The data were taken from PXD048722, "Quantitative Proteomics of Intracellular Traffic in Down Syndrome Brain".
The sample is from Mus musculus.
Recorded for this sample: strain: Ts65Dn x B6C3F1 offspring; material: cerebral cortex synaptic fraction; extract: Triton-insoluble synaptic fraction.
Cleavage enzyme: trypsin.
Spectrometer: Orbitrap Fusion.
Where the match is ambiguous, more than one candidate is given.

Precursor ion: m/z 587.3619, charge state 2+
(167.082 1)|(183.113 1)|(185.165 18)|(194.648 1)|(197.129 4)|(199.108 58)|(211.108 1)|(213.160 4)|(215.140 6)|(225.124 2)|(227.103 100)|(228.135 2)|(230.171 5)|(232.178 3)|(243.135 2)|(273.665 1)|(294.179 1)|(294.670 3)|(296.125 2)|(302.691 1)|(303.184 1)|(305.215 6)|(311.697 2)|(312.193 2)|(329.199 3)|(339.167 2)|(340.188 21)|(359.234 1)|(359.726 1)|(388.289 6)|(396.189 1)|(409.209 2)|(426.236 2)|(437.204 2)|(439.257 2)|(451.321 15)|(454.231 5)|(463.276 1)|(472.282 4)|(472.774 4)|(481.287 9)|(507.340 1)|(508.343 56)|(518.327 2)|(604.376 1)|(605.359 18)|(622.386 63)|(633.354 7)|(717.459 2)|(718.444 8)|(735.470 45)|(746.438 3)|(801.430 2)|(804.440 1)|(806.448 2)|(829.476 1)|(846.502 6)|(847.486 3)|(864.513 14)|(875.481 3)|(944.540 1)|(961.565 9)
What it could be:
- VIPELNGK[TMTpro] (0.99)
Calculated mass: 1172.7090 Da
Intensity explained: 87%
Backbone bonds with an ion: 6 of 7
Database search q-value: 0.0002
Residues whose order the peaks leave open: V1-I2
Marked peaks: 227.103 = PE internal, 622.386 = y3, 199.108 = PE-CO internal, 508.343 = y2, 735.470 = y4, 340.188 = IPE internal, 605.359 = y3-NH3, 185.165 = a2, 451.321 = y1, 864.513 = y5, 481.287 = y6++, 961.565 = y6, 718.444 = y4-NH3, 305.215 = intact tag, 215.140 = EL-CO internal, 846.502 = y5-H2O, 454.231 = PELN internal, 472.774 = y6-NH3++, 213.160 = b2, 472.282 = y6-H2O++, 847.486 = y5-NH3, 225.124 = EL-H2O internal, 228.135 = LN internal, 717.459 = y4-H2O, 439.257 = b4, 243.135 = EL internal, 359.726 = y4-NH3++, 604.376 = y3-H2O, 944.540 = y6-NH3